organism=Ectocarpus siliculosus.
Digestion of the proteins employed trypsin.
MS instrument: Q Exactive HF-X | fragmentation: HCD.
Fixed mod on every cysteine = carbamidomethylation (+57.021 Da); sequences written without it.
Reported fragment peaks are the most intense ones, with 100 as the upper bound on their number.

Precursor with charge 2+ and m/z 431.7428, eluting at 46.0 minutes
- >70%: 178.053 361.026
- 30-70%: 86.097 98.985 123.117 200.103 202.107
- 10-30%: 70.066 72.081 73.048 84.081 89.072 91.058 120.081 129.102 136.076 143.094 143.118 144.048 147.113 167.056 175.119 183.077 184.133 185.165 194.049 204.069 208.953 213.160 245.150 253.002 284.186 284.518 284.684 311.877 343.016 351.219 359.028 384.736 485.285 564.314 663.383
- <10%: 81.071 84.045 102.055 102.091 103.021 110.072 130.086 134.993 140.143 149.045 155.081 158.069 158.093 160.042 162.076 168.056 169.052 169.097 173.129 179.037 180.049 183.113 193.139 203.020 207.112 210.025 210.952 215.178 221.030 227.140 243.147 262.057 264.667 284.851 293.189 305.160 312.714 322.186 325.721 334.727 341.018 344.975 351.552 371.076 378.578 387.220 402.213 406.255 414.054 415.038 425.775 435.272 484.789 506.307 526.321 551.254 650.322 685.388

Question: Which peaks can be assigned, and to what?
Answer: {"y1": 175.119, "y2": 322.186, "y3": 435.272, "y4": 564.314, "y5": 663.383, "b2": 200.103, "y1-NH3": 158.093, "y2-NH3": 305.160, "y6-H2O++": 387.220, "b2-NH3": 183.077, "V immonium": 72.081, "E-H2O immonium": 84.045, "L/I immonium": 86.097, "E immonium": 102.055, "F immonium": 120.081}

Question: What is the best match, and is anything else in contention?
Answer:
- AQVELFR, 98%

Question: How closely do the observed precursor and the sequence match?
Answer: Taking 431.7427 as the calculated m/z, the error equals +0.2 ppm.

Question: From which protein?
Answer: Uncharacterized protein (Esi_0050_0016, D7G360), residues 43 to 49.

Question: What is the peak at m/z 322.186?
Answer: The identity of the m/z 322.186 peak is y2: the last 2 residues (FR), charge 1+.

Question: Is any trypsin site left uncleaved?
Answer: No missed sites.